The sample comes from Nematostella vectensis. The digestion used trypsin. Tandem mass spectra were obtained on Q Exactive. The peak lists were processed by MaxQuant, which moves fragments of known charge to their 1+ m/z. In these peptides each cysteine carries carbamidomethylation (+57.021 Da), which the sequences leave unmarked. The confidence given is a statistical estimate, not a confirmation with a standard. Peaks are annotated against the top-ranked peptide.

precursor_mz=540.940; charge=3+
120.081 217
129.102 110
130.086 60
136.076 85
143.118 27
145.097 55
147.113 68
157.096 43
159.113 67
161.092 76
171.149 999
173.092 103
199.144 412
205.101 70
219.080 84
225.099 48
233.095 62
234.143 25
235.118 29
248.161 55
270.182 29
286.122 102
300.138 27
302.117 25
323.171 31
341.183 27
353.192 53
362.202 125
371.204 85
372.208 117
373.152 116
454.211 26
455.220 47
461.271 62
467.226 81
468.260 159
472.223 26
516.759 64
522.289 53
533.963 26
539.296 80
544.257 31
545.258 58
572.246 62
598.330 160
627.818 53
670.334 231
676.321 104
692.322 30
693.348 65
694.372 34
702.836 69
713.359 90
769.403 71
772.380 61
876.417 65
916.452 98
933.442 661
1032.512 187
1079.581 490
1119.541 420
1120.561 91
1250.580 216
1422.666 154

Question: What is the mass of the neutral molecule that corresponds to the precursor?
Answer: By the relation M = (m/z − 1.00728) × 3, M is 1619.798 Da.

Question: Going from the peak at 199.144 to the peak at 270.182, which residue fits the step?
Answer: Delta = 71.038; match: alanine (A) (residue mass 71.037).

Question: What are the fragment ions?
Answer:
y1-H2O: 129.102
y1-NH3: 130.086
imm. Y: 136.076
y1: 147.113
int(VG): 157.096
a2: 171.149
y3-NH3 2+: 173.092
b2: 199.144
int(TM-CO): 205.101
int(MS): 219.080
int(TM): 233.095
y2: 248.161
b3: 270.182
y3: 362.202
y4: 461.271
y8 2+: 467.226
y9 2+: 516.759
y5: 598.330
y12 2+: 676.321
y13-H2O 2+: 702.836
y6: 713.359
y7: 876.417
y8: 933.442
y9: 1032.512
y10: 1119.541
y11: 1250.580
y13: 1422.666

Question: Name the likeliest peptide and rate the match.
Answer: VVATMSVGYDHVNTK (99%)

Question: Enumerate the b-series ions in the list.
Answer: b2 and b3.

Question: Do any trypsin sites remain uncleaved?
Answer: Count: 0.

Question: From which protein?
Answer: Glyoxylate reductase/hydroxypyruvate reductase (NEMVEDRAFT_v1g185114, A7S382), residues 72 to 86.

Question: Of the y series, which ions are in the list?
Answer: y1, y2, y3, y4, y5, y6, y7, y8, y9, y10, y11, y12 and y13.